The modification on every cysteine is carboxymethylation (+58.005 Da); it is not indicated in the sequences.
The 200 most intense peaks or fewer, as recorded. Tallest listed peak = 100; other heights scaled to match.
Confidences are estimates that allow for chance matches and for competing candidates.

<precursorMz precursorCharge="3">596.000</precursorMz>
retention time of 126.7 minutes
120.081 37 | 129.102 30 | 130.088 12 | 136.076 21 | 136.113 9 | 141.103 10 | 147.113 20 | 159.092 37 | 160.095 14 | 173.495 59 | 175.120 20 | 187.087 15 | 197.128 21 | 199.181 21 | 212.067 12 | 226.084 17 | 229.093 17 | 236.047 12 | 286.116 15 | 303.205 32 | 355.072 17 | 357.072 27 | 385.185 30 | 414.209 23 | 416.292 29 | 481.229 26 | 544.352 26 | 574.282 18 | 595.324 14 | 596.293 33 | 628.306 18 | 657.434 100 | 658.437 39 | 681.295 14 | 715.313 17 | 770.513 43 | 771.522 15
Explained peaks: 147.113 -> y1, 303.205 -> y3, 416.292 -> y4, 544.352 -> y5, 657.434 -> y6, 770.513 -> y7, 229.093 -> b2, 286.116 -> b3, 385.185 -> b4, 129.102 -> y1-H2O, 130.088 -> y1-NH3, 212.067 -> b2-NH3, 628.306 -> b6-NH3, 120.081 -> imm(F), 658.437 -> y6 isotope, 771.522 -> y7 isotope
Likeliest peptide: NNGVLFENQLLQIGVK, probability 0.99
PTMs: none | Molecular formula: C80H132N22O24 | Intensity explained: 52% | From protein: AP-2 complex subunit alpha-1 (AP2A1, O95782) | Taxon: Homo sapiens | Measured neutral mass: 1784.978 Da | Order not fixed by the main ion series: L5-Q9, G14-V15

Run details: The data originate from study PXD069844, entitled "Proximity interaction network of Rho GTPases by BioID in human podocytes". Sample source (organism): Homo sapiens. Doxycycline-induced BirA-Rho GTPase, 50 uM biotin 16 h, RIPA lysis, streptavidin pulldown, gel stacking band, trypsin digestion, nanoLC 3 h gradient, Orbitrap Fusion HCD, Mascot search. The sample: material: immortalized podocytes, streptavidin pulldown; treatment: BioID bait Cdc42; genotype: wild type. The peptides result from digestion with trypsin. Instrument for these spectra: Orbitrap Fusion.